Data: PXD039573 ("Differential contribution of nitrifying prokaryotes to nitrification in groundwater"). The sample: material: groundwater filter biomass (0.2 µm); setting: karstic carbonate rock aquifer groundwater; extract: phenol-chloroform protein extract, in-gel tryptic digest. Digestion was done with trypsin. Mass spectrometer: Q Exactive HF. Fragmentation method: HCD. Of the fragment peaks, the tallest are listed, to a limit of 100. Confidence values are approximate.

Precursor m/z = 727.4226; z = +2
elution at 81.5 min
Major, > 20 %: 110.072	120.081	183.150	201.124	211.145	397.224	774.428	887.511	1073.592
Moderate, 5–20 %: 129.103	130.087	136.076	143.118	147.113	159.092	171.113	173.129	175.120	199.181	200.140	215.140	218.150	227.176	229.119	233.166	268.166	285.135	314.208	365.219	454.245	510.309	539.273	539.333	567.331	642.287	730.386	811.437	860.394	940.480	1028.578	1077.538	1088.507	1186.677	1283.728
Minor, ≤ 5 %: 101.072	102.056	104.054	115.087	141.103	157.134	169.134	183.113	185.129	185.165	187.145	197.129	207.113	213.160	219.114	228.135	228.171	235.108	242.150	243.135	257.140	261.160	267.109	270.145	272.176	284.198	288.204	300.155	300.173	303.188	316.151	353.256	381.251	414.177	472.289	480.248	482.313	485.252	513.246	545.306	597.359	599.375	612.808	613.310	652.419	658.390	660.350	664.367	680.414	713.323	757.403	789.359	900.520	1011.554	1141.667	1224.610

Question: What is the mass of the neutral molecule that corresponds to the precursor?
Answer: Evaluating 2 × (m/z − 1.00728) gives 1452.831 Da.

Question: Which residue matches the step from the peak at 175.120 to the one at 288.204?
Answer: The gap comes to 113.084. The residue that fits is leucine or isoleucine (L/I), residue mass 113.084.

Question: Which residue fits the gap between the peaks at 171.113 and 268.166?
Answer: Between the peaks lies a gap of 97.053, matching proline (P), for which the residue mass is 97.053.

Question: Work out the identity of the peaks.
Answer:
y1	175.120
y2	288.204
y7	774.428
y8	887.511
y9	1073.592
y10	1186.677
y11	1283.728
b2	171.113
b3	268.166
b4	381.251
b5	567.331
b6	680.414
y6-NH3	660.350
y7-NH3	757.403
a2	143.118
a4	353.256
a5	539.333
a6	652.419
internal PLW	397.224
internal LPLW	510.309
F immonium	120.081
W immonium	159.092

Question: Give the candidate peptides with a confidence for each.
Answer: GLPLWLPNGAFIR
Certainty: high, 99%

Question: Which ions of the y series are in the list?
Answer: y1, y2, y7, y8, y9, y10 and y11.

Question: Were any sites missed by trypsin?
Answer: The peptide contains none.